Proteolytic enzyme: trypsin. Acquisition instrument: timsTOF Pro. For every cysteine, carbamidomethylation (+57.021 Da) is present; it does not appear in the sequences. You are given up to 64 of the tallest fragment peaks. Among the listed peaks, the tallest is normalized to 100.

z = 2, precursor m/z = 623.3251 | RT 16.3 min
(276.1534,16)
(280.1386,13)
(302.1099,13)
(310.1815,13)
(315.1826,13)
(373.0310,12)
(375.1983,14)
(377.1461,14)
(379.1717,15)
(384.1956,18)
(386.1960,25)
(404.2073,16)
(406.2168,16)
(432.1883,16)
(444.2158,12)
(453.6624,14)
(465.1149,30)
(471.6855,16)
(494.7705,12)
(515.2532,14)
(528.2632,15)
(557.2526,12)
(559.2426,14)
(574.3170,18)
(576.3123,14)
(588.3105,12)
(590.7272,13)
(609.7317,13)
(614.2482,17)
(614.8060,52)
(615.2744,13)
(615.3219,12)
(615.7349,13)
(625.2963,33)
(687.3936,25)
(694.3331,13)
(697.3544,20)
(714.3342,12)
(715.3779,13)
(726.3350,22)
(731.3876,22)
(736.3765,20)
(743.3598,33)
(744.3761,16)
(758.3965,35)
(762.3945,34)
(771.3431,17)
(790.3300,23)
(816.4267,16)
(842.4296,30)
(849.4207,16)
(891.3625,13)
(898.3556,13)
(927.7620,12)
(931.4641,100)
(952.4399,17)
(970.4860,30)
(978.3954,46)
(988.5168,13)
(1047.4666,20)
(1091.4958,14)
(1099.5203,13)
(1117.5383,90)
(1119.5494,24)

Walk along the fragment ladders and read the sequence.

Neutral mass 1244.636 Da (precursor m/z 623.3251, 2+).

From the C-terminus, the y series, with water plus one proton (19.018) as its origin:
y2 276.1534: +257.1356 = a gap that may be A + W, or E + K, or R + T (this step gives no order)
y3 404.2073: +128.0539 = Q
y5 574.3170: +170.1097 = a gap that may be A + V, or G + L/I (this step gives no order)
y6 687.3936: +113.0766 = L/I
y7 816.4267: +129.0331 = E
y8 931.4641: +115.0374 = D
y9 1117.5383: +186.0742 = W
Going from the last y ion to the whole peptide (MH+): 128.10 = K

b fragments, read from the N-terminus, starting with one proton (1.007):
b2 315.1826: +314.1753 = a gap that may be K + W (this step gives no order)
b4 559.2426: +244.0600 = a gap that may be D + E (this step gives no order)
b6 743.3598: +184.1172 = a gap that may be A + L/I (this step gives no order)
b7 842.4296: +99.0698 = V
b8 970.4860: +128.0564 = Q
b9 1099.5203: +129.0343 = E
Beyond the last b ion, up to the whole peptide (MH+, less water): 128.11 = K

Joining the ladders at b 743.3598 and y 574.3170: 71.03 = A

The peptide comes out as KWDELAVQEK, calculated mass 1244.640 Da. Caveat: nothing in these steps tells L from I.

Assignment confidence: secure
Labelled peaks: 276.1534 -> y2; 315.1826 -> b2; 386.1960 -> y3-H2O; 404.2073 -> y3; 559.2426 -> b4; 574.3170 -> y5; 614.8060 -> p-NH3++; 687.3936 -> y6; 726.3350 -> b6-NH3; 743.3598 -> b6; 816.4267 -> y7; 842.4296 -> b7; 931.4641 -> y8; 970.4860 -> b8; 1099.5203 -> b9; 1117.5383 -> y9